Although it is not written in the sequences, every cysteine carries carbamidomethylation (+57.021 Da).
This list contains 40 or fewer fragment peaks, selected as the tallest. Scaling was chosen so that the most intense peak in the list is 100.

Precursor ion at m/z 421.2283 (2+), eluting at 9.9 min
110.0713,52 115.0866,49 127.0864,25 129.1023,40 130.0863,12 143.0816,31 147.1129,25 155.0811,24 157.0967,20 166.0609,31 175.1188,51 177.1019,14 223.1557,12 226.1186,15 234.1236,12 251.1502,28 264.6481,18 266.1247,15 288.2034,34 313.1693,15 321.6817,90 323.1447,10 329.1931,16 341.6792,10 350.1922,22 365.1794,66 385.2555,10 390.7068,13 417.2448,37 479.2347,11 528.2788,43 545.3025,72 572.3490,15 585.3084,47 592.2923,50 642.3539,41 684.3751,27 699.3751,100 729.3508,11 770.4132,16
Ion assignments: y1 +R (175.1188); y2 +I (288.2034); y3 +E (417.2448); y4 +Q (545.3025); y5 +P (642.3539); y5++ (321.6817); y6 +G (699.3751); y6++ (350.1922); y7 +A (770.4132); b2 +AA (143.0816); y4-NH3 (528.2788); y5-NH3++ (313.1693); y6-NH3++ (341.6792); a2 (115.0866); int(GP-CO) (127.0864); int(GP) (155.0811); int(PQ) (226.1186)
Likeliest peptide: AAGPQEIR (very high)
Mods: none; Molecular formula: C35H60N12O12; Precursor mass error: -3.9 ppm; Intensity explained: 55%; Cleavages seen: 7 of 7; From protein: ATP-dependent RNA helicase (DDX31, A0AAA9RRF7); Location: 582-589; Measured neutral mass: 840.442 Da; Stretches of unproven order: none

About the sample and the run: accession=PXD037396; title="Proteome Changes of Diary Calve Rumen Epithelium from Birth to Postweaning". The sample is from Bos taurus. Experimental condition: strain: Holstein; material: rumen epithelium. The digestion used trypsin. MS instrument: Q Exactive HF | fragmentation: HCD.